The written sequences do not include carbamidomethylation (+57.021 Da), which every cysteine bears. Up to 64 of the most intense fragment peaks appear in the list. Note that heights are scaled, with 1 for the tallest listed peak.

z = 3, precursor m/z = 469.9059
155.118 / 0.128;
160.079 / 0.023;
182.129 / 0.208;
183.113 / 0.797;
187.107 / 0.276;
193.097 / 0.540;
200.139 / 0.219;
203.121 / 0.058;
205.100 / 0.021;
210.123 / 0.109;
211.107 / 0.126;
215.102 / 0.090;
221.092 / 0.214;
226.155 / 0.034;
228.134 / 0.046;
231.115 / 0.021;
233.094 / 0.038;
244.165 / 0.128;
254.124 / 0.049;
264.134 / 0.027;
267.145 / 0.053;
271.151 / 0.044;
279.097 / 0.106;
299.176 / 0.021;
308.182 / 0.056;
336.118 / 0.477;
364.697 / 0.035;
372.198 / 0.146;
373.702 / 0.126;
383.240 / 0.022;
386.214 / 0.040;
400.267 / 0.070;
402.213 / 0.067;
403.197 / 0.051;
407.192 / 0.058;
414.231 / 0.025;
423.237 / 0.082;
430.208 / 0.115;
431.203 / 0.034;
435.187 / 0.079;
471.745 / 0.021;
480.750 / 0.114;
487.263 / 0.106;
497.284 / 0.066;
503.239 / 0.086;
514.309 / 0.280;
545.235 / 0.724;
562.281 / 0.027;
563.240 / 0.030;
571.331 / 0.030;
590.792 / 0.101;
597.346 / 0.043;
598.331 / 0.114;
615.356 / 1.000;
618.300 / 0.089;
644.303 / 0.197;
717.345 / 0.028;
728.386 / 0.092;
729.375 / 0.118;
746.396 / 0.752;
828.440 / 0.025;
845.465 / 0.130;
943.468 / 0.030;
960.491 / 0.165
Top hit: QVGYDVMTNRPK
Reliability: almost certain
Other candidates: nothing close
Modifications: none; Chemical formula: C60H98N18O19S; Error: -1.3 ppm; Protein match: Xanthine dehydrogenase family protein, large subunit (SPOA0414, Q5LKG7); Location: 355-366; Order not fixed by the main ion series: Q1-V2, P11-K12
Assignments: 187.107 internal-DV-28; 193.097 internal-GY-28; 200.139 a_2; 203.121 internal-VM-28; 205.100 internal-MT-28; 210.123 b_2-18; 211.107 b_2-17; 215.102 internal-DV; 221.092 internal-GY; 226.155 y_2-18; 228.134 b_2; 231.115 internal-VM; 233.094 internal-MT; 244.165 y_2; 267.145 b_3-18; 271.151 internal-NR; 279.097 internal-YD; 299.176 y_5-18^2; 308.182 y_5^2; 336.118 internal-GYD; 364.697 y_6-18^2; 372.198 internal-TNR; 373.702 y_6^2; 383.240 y_3-17; 400.267 y_3; 414.231 y_7-18^2; 423.237 y_7^2; 430.208 b_4-18; 435.187 internal-VGYD; 471.745 y_8-18^2; 480.750 y_8^2; 497.284 y_4-17; 503.239 internal-MTNR; 514.309 y_4; 545.235 b_5-18; 562.281 y_9^2; 563.240 b_5; 590.792 y_10^2; 597.346 y_5-18; 598.331 y_5-17; 615.356 y_5; 644.303 b_6-18; 728.386 y_6-18; 729.375 y_6-17; 746.396 y_6; 828.440 y_7-17; 845.465 y_7; 943.468 y_8-17; 960.491 y_8

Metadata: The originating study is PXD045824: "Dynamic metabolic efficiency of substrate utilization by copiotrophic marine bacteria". The study's record names Alteromonas macleodii and Ruegeria pomeroyi DSS-3. The sample: strain: DSS-3; material: cells; medium: acetate. The proteins underwent trypsin digestion. Run on Orbitrap Fusion.